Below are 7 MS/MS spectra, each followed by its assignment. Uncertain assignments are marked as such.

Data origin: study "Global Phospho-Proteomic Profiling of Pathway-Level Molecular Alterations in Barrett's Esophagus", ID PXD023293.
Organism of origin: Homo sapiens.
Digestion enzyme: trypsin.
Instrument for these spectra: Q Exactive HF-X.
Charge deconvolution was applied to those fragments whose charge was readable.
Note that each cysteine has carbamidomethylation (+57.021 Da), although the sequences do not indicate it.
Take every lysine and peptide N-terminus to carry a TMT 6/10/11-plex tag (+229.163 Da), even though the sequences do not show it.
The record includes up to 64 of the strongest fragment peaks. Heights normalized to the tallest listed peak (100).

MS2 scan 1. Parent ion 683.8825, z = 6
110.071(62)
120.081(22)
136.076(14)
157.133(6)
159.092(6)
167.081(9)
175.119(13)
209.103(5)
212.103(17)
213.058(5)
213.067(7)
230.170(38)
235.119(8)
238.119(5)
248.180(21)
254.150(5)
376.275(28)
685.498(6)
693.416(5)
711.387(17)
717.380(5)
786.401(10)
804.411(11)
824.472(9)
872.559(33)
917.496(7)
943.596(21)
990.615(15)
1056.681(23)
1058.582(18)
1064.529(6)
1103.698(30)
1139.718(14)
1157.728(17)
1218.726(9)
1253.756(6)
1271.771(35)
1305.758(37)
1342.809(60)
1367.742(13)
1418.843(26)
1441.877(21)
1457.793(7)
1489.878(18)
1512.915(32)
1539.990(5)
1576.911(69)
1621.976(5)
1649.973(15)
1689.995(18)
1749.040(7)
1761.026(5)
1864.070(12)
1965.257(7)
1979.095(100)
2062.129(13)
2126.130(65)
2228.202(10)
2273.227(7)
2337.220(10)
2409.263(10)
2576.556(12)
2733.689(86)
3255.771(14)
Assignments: 175.119 = y1 +R; 990.615 = y6; 1103.698 = y7 +L; 1218.726 = y8 +D; 1305.758 = y9 +S; 1418.843 = y10 +L; 1489.878 = y11 +A; 1576.911 = y12 +S; 1689.995 = y13 +L; 1761.026 = y14 +A; 872.559 = b4; 943.596 = b5 +A; 1056.681 = b6 +L; 1157.728 = b7 +T; 1271.771 = b8 +N; 1342.809 = b9 +A; 1441.877 = b10 +V; 1512.915 = b11 +A; 1649.973 = b12 +H; 1749.040 = b13 +V; 1864.070 = b14 +D; 1979.095 = b15 +D; 2126.130 = b16 +M[+15.9949]; 2337.220 = b18 +PN; 1139.718 = b7-H2O; 1253.756 = b8-H2O; 2062.129 = b16-CH4SO; 2273.227 = b18-CH4SO; 1621.976 = a12; 209.103 = int. AH; 212.103 = int. PN; 110.071 = immonium H; 230.170 = tag ion
Candidates, best first:
#1 KVADALTNAVAHVDDM[+15.9949]PNALSALSDLHAHKLR picked at isotope +1 - weak
#2 KVADALTNAVAHVDDMP[+15.9949]NALSALSDLHAHKLR picked at isotope +1 - very weak
Positional isomers that this scan does not fully resolve.

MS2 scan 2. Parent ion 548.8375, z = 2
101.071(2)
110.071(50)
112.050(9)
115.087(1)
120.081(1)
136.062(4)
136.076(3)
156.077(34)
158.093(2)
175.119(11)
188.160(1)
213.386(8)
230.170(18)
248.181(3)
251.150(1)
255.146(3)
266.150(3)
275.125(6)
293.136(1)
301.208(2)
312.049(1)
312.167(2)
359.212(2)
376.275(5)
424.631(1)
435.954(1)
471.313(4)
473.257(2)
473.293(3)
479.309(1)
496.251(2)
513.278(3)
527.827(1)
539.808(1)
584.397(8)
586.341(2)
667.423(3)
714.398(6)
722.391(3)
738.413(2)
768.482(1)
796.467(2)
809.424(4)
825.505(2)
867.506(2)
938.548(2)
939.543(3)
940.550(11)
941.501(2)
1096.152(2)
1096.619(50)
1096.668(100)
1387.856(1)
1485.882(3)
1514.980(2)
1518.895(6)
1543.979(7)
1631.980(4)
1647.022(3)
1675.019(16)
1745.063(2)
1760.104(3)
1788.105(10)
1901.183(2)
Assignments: 175.119 = y1 +R; 513.278 = y5; 796.467 = y8 +GLL; 301.208 = b1 +A; 471.313 = b3 +GL; 584.397 = b4 +L; 768.482 = b6 +PS; 825.505 = b7 +G; 158.093 = y1-NH3; 255.146 = y2-NH3; 312.167 = y3-NH3; 496.251 = y5-NH3; 1096.668 = precursor; 230.170 = tag ion
Candidates, best first:
#1 AGLLPSGPR - moderate

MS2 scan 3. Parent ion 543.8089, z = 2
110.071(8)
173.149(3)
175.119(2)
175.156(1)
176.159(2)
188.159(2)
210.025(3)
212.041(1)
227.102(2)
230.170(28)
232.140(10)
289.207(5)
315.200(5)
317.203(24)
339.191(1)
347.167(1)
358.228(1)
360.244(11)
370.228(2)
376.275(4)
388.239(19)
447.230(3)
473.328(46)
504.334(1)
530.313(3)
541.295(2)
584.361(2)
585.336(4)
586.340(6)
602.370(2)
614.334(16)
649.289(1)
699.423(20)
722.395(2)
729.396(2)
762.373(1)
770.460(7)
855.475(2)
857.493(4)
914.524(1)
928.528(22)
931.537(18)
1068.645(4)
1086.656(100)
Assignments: 175.119 = y1 +R; 232.140 = y2 +G; 347.167 = y3 +N[+0.9840]; 530.313 = b3 +ATQ; 855.475 = b6 +PLN[+0.9840]; 230.170 = tag ion
Candidates, best first:
#1 ATQPLN[+0.9840]GR - weak

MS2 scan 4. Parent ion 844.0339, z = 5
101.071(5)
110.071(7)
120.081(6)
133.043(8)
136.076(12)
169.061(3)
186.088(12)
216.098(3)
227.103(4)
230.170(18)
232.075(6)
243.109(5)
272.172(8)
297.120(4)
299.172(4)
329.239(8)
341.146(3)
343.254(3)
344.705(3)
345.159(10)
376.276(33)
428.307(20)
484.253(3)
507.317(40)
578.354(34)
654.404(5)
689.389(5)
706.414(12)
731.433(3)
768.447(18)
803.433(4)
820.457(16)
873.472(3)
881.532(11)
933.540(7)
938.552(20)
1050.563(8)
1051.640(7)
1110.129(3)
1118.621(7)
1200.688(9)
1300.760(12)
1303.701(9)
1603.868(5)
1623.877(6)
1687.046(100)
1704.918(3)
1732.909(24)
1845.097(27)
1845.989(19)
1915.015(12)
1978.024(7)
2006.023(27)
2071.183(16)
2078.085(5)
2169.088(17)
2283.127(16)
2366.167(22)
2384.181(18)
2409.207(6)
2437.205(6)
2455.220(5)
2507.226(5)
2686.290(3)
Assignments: 376.276 = y1 +K; 507.317 = y2 +M; 578.354 = y3 +A; 706.414 = y4 +Q; 820.457 = y5 +N; 933.540 = y6 +L; 1118.621 = y8 +GQ; 1303.701 = y10 +GQ; 329.239 = b1 +V; 428.307 = b2 +V; 654.404 = b4 +PE; 768.447 = b5 +N; 881.532 = b6 +L; 938.552 = b7 +G; 1051.640 = b8 +L; 1603.868 = b13; 1732.909 = b14 +E; 1845.989 = b15 +L; 2006.023 = b16 +C; 2169.088 = b17 +Y; 2283.127 = b18 +N; 2384.181 = b19 +T; 2455.220 = b20 +A; 2686.290 = b22 +CA; 689.389 = y4-NH3; 803.433 = y5-NH3; 1915.015 = y16-H2O; 2366.167 = b19-H2O; 2437.205 = b20-H2O; 1704.918 = a14; 1978.024 = a16; 186.088 = int. GQ; 216.098 = int. NT; 227.103 = int. PE; 232.075 = int. AC; 243.109 = int. NQ; 299.172 = int. GLQ; 341.146 = int. PEN; 345.159 = int. CAL; 484.253 = int. QLNQ; 101.071 = immonium Q; 110.071 = immonium H; 133.043 = immonium C(cam); 136.076 = immonium Y; 230.170 = tag ion
Candidates, best first:
#1 VVPENLGLQEGTHELCYNTACALIGQGQLNQAMK picked at isotope +1 - very strong

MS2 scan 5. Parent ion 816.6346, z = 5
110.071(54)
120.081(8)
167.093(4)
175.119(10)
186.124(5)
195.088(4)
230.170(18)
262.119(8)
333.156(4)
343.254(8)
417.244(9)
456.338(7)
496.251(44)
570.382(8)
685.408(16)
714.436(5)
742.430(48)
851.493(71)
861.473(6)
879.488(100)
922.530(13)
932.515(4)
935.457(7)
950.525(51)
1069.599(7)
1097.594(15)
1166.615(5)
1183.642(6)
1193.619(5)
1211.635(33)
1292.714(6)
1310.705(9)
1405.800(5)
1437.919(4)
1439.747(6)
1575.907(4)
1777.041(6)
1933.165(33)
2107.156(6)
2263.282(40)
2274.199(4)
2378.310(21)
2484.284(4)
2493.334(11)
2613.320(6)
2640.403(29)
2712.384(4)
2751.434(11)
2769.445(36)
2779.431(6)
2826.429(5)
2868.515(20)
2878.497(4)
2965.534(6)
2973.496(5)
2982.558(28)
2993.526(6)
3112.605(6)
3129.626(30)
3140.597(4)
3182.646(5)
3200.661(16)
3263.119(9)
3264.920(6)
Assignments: 175.119 = y1 +R; 496.251 = y4 +GTY; 935.457 = y9; 1292.714 = y10 +K; 1405.800 = y11 +L; 1575.907 = y13 +AV; 1933.165 = y14 +K; 2263.282 = y17 +SQD; 2378.310 = y18 +D; 2493.334 = y19 +D; 2640.403 = y20 +F; 2769.445 = y21 +E; 2868.515 = y22 +V; 2982.558 = y23 +N; 3129.626 = y24 +F; 3200.661 = y25 +A; 343.254 = b1 +I; 456.338 = b2 +L; 570.382 = b3 +N; 685.408 = b4 +N[+0.9840]; 742.430 = b5 +G; 879.488 = b6 +H; 950.525 = b7 +A; 1097.594 = b8 +F; 1211.635 = b9 +N; 1310.705 = b10 +V; 1439.747 = b11 +E; 2751.434 = y21-H2O; 2965.534 = y23-NH3; 3112.605 = y24-NH3; 3182.646 = y25-H2O; 861.473 = b6-H2O; 932.515 = b7-H2O; 1193.619 = b9-H2O; 714.436 = a5; 851.493 = a6; 922.530 = a7; 1069.599 = a8; 1183.642 = a9; 167.093 = int. GH-CO; 195.088 = int. GH; 262.119 = int. FN; 333.156 = int. AFN; 110.071 = immonium H; 120.081 = immonium F; 230.170 = tag ion
Candidates, best first:
#1 ILNN[+0.9840]GHAFNVEFDDSQDKAVLKGGPLDGTYR - very strong

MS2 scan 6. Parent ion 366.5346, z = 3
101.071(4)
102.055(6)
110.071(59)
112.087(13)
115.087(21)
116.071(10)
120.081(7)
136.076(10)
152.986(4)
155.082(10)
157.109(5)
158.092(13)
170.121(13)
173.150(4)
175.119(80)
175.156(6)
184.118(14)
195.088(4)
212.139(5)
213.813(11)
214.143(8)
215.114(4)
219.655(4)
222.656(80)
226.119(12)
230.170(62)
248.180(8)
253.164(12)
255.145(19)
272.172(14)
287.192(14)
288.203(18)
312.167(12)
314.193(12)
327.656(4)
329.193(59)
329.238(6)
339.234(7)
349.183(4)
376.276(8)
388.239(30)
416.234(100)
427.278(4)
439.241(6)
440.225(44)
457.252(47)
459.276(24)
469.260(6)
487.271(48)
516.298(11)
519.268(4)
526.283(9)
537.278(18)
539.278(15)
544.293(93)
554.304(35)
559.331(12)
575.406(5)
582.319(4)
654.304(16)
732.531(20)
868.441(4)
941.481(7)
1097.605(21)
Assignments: 175.119 = y1 +R; 272.172 = y2 +P; 329.193 = y3 +G; 457.252 = y4 +Q; 554.304 = y5 +P; 287.192 = b1 +G; 416.234 = b2 +E; 487.271 = b3 +A; 544.293 = b4 +G; 157.109 = y1-H2O; 158.092 = y1-NH3; 255.145 = y2-NH3; 312.167 = y3-NH3; 439.241 = y4-H2O; 440.225 = y4-NH3; 537.278 = y5-NH3; 469.260 = b3-H2O; 526.283 = b4-H2O; 388.239 = a2; 459.276 = a3; 516.298 = a4; 155.082 = int. GP; 226.119 = int. PQ; 101.071 = immonium Q; 102.055 = immonium E; 112.087 = immonium R-NH3; 230.170 = tag ion
Candidates, best first:
#1 GEAGPQGPR - very strong

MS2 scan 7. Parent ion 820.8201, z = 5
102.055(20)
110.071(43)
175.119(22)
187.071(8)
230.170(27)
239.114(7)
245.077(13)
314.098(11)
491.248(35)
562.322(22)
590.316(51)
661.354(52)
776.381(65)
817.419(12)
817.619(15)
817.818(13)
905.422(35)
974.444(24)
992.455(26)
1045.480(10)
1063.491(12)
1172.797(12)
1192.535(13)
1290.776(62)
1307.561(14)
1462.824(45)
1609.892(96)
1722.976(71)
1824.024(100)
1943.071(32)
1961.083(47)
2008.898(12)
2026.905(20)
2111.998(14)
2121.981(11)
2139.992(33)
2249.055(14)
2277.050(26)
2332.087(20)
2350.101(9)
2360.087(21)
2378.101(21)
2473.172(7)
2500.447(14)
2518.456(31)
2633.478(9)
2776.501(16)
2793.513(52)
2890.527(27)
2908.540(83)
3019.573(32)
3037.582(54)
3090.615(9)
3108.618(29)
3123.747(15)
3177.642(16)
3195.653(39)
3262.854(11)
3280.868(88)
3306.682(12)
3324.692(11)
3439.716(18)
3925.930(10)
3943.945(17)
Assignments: 175.119 = y1 +R; 1290.776 = y9; 1462.824 = y11 +GD; 1609.892 = y12 +F; 1722.976 = y13 +L; 1824.024 = y14 +T; 1961.083 = y15 +H; 2518.456 = y18 +KSL; 2633.478 = y19 +D; 2793.513 = y20 +C; 2908.540 = y21 +N[+0.9840]; 3037.582 = y22 +E; 3108.618 = y23 +A; 3195.653 = y24 +S; 3324.692 = y25 +E; 3439.716 = y26 +D; 491.248 = b2 +TC; 590.316 = b3 +V; 661.354 = b4 +A; 776.381 = b5 +D; 905.422 = b6 +E; 992.455 = b7 +S; 1063.491 = b8 +A; 1192.535 = b9 +E; 1307.561 = b10 +N[+0.9840]; 2026.905 = b14; 2139.992 = b15 +L; 2277.050 = b16 +H; 2378.101 = b17 +T; 3925.930 = b29; 1943.071 = y15-H2O; 2500.447 = y18-H2O; 2776.501 = y20-NH3; 2890.527 = y21-H2O; 3019.573 = y22-H2O; 3090.615 = y23-H2O; 3177.642 = y24-H2O; 3306.682 = y25-H2O; 974.444 = b7-H2O; 1045.480 = b8-H2O; 2008.898 = b14-H2O; 2121.981 = b15-H2O; 2360.087 = b17-H2O; 2473.172 = b18-H2O; 562.322 = a3; 2111.998 = a15; 2249.055 = a16; 2350.101 = a17; 817.419 = precursor-NH3⁵⁺; 187.071 = int. AD; 239.114 = int. HT; 245.077 = int. DE; 102.055 = immonium E; 110.071 = immonium H; 230.170 = tag ion; 817.619 = precursor-NH3⁵⁺+i; 817.818 = precursor-NH3⁵⁺+2i
Candidates, best first:
#1 TCVADESAEN[+0.9840]CDKSLHTLFGDKLCTVATLR - very strong